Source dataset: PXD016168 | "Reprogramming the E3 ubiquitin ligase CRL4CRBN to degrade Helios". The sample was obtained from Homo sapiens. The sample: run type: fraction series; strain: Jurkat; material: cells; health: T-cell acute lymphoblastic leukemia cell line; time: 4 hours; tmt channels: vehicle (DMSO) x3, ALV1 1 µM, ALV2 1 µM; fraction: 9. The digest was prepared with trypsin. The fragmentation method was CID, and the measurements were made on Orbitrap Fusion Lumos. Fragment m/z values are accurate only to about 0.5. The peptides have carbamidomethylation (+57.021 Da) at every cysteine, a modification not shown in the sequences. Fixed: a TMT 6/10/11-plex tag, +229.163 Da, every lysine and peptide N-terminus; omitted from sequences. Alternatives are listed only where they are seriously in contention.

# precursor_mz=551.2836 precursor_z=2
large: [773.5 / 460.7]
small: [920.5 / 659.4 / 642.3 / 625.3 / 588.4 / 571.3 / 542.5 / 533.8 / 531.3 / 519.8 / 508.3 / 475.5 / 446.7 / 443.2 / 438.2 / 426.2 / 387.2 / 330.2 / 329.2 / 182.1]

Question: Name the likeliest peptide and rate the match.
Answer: MVAGANFY (0.99)

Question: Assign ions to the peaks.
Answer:
773.5 → b6
542.5 → p-H2O++
920.5 → b7
659.4 → b5
329.2 → y2
531.3 → b3
642.3 → y6
443.2 → y3
426.2 → y3-NH3
625.3 → y6-NH3
588.4 → b4
182.1 → y1

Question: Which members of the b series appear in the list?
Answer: b3, b4, b5, b6 and b7.

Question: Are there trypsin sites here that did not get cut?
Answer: Missed sites: 0.